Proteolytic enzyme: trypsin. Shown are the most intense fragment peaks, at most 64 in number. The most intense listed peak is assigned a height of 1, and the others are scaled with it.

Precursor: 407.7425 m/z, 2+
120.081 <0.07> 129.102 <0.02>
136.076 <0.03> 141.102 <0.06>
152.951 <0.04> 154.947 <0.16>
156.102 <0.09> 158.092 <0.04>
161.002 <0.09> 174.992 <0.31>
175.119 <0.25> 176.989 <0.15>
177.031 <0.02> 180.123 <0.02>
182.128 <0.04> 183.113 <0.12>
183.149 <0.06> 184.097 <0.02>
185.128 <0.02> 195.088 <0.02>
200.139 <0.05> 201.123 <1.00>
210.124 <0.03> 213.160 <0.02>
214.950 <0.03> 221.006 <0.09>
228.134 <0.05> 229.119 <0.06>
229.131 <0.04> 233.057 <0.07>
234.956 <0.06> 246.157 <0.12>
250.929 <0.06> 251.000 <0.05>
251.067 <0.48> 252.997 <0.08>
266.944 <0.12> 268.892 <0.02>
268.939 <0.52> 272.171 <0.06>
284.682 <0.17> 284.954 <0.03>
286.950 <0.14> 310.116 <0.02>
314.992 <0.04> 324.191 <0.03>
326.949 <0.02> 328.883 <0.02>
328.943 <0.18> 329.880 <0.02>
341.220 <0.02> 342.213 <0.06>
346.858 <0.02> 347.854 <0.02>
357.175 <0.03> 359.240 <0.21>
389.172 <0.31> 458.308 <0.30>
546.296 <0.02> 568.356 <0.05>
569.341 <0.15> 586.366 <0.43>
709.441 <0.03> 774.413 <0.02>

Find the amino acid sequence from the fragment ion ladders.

Since the precursor at m/z 407.7425 has charge 2+, its neutral mass is 813.470 Da.

y ladder, starting at 19.018 for water plus a proton, read from the C-terminus:
y1 175.119: +156.101 = R
y2 246.157: +71.038 = A
y3 359.240: +113.083 = L/I
y4 458.308: +99.068 = V
y5 586.366: +128.058 = Q
Last y ion to MH+: 228.11 = a gap consistent with D + L/I, or E + V, or M + P

Here is the b series, read from the N-terminus and starting from a proton (1.007):
b2 229.119: +228.112 = a gap consistent with D + L/I, or E + V, or M + P
b3 357.175: +128.056 = Q

Result: <gap 228.112>QVLAR, incomplete where a mass is shown. Read L as L or I.

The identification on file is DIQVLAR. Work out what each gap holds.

228.112 = DI (calculated 228.111)
Whole peptide: calculated 813.471 Da, measured 813.470.

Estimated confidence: very high
Labelled peaks: {"y1+": 175.119, "y2+": 246.157, "y3+": 359.240, "y4+": 458.308, "y5+": 586.366, "b2+": 229.119, "b3+": 357.175, "y1-NH3+": 158.092, "y2-NH3+": 229.131, "y3-NH3+": 342.213, "y5-NH3+": 569.341, "a2+": 201.123, "int(IQV)": 341.220}